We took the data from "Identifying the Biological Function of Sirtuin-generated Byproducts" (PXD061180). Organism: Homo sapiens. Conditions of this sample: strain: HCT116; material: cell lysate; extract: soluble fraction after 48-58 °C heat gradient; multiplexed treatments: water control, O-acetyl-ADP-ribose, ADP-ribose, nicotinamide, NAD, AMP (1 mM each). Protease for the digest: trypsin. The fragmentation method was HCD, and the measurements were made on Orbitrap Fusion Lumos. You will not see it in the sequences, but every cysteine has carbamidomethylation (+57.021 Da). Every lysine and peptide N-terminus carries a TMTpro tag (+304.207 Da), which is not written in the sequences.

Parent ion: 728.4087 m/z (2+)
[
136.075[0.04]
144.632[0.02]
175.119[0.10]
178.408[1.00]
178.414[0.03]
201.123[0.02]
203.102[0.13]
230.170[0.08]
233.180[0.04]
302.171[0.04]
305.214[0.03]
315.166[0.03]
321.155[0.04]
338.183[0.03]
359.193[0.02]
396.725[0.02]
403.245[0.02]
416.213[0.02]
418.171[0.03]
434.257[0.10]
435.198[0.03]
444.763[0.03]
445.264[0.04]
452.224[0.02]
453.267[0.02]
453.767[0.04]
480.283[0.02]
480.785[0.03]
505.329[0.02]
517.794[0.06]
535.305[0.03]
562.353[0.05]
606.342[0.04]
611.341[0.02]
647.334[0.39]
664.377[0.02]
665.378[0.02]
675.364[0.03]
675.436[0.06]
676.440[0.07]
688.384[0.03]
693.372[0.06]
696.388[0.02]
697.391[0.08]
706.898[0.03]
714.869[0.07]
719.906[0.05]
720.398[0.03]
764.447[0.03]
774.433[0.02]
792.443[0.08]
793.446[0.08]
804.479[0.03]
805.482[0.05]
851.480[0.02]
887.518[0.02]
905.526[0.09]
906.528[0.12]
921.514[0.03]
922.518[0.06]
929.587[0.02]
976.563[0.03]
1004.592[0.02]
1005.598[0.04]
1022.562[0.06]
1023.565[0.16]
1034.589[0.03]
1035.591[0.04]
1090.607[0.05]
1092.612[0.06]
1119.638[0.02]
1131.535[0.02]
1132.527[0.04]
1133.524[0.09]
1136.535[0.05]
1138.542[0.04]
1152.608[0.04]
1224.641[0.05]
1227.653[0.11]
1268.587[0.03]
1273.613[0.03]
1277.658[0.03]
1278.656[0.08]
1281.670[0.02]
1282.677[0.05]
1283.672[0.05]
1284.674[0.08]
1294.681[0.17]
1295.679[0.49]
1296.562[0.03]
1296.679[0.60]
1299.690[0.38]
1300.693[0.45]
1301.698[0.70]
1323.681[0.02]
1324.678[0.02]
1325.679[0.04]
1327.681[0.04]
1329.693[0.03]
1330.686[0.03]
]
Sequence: ETASVLVNYR, probability 90%
PTMs: only the fixed ones
Molecular formula: C58[13C]7H107N15[15N]2O20
Mass error: -1.7 ppm
Share of listed intensity explained: 11%
Cleavages seen: 9 of 9
Measured neutral mass: 1454.803 Da
Peak labels:
mz,ion
136.075,imm(Y)
175.119,y1+
305.214,whole tag
321.155,y2-NH3+
338.183,y2+
434.257,b1+
435.198,y3-NH3+
452.224,y3+
535.305,b2+
606.342,b3+
664.377,y5+
665.378,a4+
675.364,b4-H2O+
693.372,b4+
764.447,a5+
774.433,b5-H2O+
792.443,b5+
887.518,b6-H2O+
905.526,b6+
921.514,y8+
1004.592,b7+
1022.562,y9+